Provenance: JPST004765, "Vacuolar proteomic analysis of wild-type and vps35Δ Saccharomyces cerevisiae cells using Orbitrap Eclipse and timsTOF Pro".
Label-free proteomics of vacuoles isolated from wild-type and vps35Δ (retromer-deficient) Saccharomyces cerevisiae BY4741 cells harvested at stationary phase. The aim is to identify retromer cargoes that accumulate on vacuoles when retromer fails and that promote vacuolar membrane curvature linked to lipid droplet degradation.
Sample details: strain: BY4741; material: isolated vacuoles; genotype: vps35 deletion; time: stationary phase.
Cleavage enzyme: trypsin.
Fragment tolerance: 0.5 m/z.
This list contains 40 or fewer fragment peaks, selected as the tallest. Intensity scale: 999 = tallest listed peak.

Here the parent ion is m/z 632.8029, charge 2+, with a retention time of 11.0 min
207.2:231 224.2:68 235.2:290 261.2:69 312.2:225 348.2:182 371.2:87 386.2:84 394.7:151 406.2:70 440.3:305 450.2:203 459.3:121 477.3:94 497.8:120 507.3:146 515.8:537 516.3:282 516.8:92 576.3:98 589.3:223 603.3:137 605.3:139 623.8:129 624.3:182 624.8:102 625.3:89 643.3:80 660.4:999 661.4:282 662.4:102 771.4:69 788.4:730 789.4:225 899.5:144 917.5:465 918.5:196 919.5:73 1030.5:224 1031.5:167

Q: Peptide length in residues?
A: 10 residues in total.

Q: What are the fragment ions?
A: a2 207.2, b2 235.2, y2 312.2, b3 348.2, y6 2+ 394.7, y3 440.3, b4-H2O 459.3, b4 477.3, y8 2+ 515.8, y9 2+ 589.3, y4 603.3, b5 605.3, p-H2O 2+ 623.8, y5-NH3 643.3, y5 660.4, y5 isotope 661.4, b6 662.4, y6-NH3 771.4, y6 788.4, y6 isotope 789.4, y7-H2O 899.5, y7 917.5, y7 isotope 918.5, y8 1030.5, y8 isotope 1031.5

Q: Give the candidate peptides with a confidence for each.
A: SFLEQGYQHR 99%